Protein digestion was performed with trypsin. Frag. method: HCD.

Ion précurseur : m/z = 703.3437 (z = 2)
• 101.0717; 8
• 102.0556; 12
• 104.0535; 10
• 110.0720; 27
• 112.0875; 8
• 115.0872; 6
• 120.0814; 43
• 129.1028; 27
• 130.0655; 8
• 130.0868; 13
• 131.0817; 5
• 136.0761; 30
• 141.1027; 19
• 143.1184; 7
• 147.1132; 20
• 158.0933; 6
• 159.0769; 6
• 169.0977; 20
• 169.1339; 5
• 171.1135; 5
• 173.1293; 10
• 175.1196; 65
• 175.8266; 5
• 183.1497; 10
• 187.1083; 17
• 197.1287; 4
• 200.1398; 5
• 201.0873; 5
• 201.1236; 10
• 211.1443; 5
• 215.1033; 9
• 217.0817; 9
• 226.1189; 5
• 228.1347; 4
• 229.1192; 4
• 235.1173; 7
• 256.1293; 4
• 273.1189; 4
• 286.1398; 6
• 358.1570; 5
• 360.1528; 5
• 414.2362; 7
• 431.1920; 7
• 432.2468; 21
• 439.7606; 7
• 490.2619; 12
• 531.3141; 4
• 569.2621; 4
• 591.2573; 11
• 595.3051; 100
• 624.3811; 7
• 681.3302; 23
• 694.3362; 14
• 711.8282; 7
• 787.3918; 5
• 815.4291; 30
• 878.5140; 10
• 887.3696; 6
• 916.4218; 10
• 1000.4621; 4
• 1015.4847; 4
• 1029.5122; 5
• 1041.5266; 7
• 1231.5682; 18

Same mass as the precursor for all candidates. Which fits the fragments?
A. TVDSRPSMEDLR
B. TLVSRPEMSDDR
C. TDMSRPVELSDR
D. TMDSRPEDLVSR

C, TDMSRPVELSDR.

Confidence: 0.99
Labelled peaks: 102.0556 -> immonium E | 104.0535 -> immonium M | 112.0875 -> immonium R-NH3 | 158.0933 -> y1-NH3 | 175.1196 -> y1 | 217.0817 -> b2 | 273.1189 -> y2-NH3 | 360.1528 -> y3-NH3 | 490.2619 -> y4 | 591.2573 -> b5 | 595.3051 -> y10^2+ | 694.3362 -> parent-H2O^2+ | 815.4291 -> y7 | 916.4218 -> b8 | 1029.5122 -> b9 | 1041.5266 -> y9-NH3 | 1231.5682 -> b11